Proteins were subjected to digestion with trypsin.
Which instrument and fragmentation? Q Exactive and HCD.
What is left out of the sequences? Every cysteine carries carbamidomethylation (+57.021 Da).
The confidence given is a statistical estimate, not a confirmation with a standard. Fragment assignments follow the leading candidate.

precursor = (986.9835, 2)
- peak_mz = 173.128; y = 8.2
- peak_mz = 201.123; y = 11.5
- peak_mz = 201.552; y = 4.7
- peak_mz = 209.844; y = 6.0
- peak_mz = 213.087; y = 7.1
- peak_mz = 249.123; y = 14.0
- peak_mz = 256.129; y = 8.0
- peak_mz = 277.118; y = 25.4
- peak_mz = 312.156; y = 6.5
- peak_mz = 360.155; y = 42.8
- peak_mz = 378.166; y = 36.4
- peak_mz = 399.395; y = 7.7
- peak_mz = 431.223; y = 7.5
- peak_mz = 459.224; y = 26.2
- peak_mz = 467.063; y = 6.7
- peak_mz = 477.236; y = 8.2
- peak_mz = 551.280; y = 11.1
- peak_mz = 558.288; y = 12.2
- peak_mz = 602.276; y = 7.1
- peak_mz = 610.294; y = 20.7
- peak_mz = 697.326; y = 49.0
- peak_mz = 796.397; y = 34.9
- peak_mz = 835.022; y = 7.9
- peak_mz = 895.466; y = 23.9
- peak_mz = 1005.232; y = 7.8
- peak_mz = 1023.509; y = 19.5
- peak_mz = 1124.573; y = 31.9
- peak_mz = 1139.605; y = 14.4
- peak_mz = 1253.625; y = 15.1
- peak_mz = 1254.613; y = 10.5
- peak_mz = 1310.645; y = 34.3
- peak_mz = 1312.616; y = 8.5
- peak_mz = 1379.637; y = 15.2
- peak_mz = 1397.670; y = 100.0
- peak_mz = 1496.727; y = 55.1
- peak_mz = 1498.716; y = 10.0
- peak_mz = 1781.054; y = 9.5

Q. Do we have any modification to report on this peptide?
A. None.

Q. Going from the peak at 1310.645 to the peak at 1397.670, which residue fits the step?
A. That is a gap of 87.025, so it matches serine (S) (residue mass 87.032).

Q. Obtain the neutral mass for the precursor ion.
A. 1971.952 Da, from (m/z − 1.00728) × 2.

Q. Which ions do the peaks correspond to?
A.
y5: 610.294
y6: 697.326
y7: 796.397
y8: 895.466
y9: 1023.509
y10: 1124.573
y11: 1253.625
y12: 1310.645
y13: 1397.670
y14: 1496.727
b2: 277.118
b3: 378.166
b4: 477.236
y13-H2O: 1379.637
b3-H2O: 360.155
b4-H2O: 459.224
b5-H2O: 558.288
a2: 249.123
int TV-CO: 173.128
int TV: 201.123

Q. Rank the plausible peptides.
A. FETVVSGETQVVSGTNYR (0.99)

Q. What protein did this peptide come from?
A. Cysteine proteinase inhibitor 5 (CYS5, Q41916, Arabidopsis thaliana), residues 63 to 80; number of other genes with the same peptide: 3.

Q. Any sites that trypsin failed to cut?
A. Count: 0.

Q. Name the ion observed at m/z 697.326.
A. The annotation at m/z 697.326 is y6, which stands for the last 6 residues (SGTNYR), charge 1+.

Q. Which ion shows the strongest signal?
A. m/z 1397.670 is y13: the last 13 residues (SGETQVVSGTNYR), charge 1+.